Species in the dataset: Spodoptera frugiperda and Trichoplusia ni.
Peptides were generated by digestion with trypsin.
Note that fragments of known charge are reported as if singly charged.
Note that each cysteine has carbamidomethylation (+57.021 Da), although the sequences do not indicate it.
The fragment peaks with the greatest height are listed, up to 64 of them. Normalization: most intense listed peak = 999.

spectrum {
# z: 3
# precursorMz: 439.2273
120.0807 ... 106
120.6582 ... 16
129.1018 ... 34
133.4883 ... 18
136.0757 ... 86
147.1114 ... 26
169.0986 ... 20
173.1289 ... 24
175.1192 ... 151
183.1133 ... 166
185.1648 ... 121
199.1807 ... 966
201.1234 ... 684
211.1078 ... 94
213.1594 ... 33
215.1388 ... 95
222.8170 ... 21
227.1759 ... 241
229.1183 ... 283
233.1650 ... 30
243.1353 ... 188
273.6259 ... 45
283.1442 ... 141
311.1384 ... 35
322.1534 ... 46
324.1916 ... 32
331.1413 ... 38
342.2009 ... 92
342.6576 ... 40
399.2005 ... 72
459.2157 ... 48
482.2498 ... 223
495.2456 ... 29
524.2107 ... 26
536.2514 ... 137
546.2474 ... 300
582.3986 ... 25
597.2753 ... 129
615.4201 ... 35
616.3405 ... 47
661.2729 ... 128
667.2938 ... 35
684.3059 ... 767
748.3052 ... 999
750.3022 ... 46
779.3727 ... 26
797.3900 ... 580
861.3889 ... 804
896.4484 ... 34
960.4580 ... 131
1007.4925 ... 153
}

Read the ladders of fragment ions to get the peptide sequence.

The precursor appears at m/z 439.2273 with charge 3+; its neutral mass is 1314.660 Da.

y series, read from the C-terminus, starting from water plus a proton (19.018):
y1 175.1192: +156.1014 = R
y2 322.1534: +147.0342 = M(+15.99)
y3 459.2157: +137.0623 = H
y4 546.2474: +87.0317 = S
y5 661.2729: +115.0255 = D
y6 748.3052: +87.0323 = S
y7 861.3889: +113.0837 = L/I
y8 960.4580: +99.0691 = V
Subtract the last y ion from the whole peptide (MH+): 355.21 = a stretch that the mass alone does not identify

Partial sequence: {355.21}VLSDSHM[+15.9949]R. Mass does not tell L from I, so L stands for either.

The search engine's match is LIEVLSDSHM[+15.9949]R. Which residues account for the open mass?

Gap 355.21 -> LIE (355.211)
The peptide's calculated mass is 1314.660 Da.

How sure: near certain, 99%
Fragment annotation:
m/z 175.1192: y1 +R
m/z 322.1534: y2 +M[+15.9949]
m/z 459.2157: y3 +H
m/z 546.2474: y4 +S
m/z 273.6259: y4²⁺
m/z 661.2729: y5 +D
m/z 331.1413: y5²⁺
m/z 748.3052: y6 +S
m/z 861.3889: y7 +L
m/z 960.4580: y8 +V
m/z 227.1759: b2 +LI
m/z 482.2498: y4-CH4SO
m/z 597.2753: y5-CH4SO
m/z 684.3059: y6-CH4SO
m/z 797.3900: y7-CH4SO
m/z 536.2514: y9-H2O²⁺
m/z 199.1807: a2
m/z 173.1289: internal LS-CO
m/z 183.1133: internal LS-H2O
m/z 185.1648: internal VL-CO
m/z 201.1234: internal LS
m/z 211.1078: internal EV-H2O
m/z 213.1594: internal VL
m/z 215.1388: internal IE-CO
m/z 229.1183: internal EV
m/z 243.1353: internal IE
m/z 324.1916: internal IEV-H2O
m/z 342.2009: internal IEV